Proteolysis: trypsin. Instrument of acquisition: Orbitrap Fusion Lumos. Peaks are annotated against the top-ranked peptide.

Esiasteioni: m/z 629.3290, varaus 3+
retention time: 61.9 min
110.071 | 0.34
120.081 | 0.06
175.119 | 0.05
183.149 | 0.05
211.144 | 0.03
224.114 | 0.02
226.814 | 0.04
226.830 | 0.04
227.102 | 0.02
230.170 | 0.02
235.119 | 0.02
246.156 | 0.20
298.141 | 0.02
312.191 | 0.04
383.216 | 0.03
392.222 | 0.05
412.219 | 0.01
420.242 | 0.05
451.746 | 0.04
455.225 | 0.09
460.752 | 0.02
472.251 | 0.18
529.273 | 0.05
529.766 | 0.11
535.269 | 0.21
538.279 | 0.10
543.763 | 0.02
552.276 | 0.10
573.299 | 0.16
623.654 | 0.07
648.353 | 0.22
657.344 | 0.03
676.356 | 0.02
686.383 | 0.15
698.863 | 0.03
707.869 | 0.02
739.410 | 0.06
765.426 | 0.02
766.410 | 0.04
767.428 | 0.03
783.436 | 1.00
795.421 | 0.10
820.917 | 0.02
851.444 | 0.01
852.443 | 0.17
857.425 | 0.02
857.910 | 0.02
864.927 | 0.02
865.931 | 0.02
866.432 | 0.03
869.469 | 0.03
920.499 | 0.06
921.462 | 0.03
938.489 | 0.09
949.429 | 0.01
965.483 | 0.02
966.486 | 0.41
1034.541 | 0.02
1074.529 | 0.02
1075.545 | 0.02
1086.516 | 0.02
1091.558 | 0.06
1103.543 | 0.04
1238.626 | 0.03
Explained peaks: y1 = 175.119 | y2 = 246.156 | y4 = 472.251 | y5 = 573.299 | y6 = 686.383 | y7 = 783.436 | y7++ = 392.222 | y8 = 920.499 | y8++ = 460.752 | y9 = 1034.541 | y10 = 1091.558 | y11 = 1238.626 | y12++ = 676.356 | b1 = 420.242 | b2 = 535.269 | b3 = 648.353 | b4 = 795.421 | b5 = 852.443 | b6 = 966.486 | b7 = 1103.543 | b7++ = 552.276 | b9++ = 657.344 | b10++ = 707.869 | b12++ = 820.917 | y4-NH3 = 455.225 | y7-H2O = 765.426 | y7-NH3 = 766.410 | y7-H2O++ = 383.216 | y8-H2O++ = 451.746 | y10-NH3 = 1074.529 | b7-NH3 = 1086.516 | b7-NH3++ = 543.763 | b10-H2O++ = 698.863 | a4 = 767.428 | a6 = 938.489 | a7 = 1075.545 | precursor-NH3+++ = 623.654 | internal-PL-CO = 183.149 | internal-PL = 211.144 | internal-PE = 227.102 | internal-HP = 235.119 | internal-PEA = 298.141 | internal-PLT = 312.191 | Imm-H = 110.071 | Imm-F = 120.081
Assignment: (tmtpro)-DDLFGNHPLTPEAR
Match confidence: 0.99
Also possible: none found
Monoisotopic mass: 1884.9655 Da; Error: -0.2 ppm; Cleavages seen: 12 of 13; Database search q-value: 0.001; Observed mass: 1884.965 Da; Peptide ends: one end was not made by the enzyme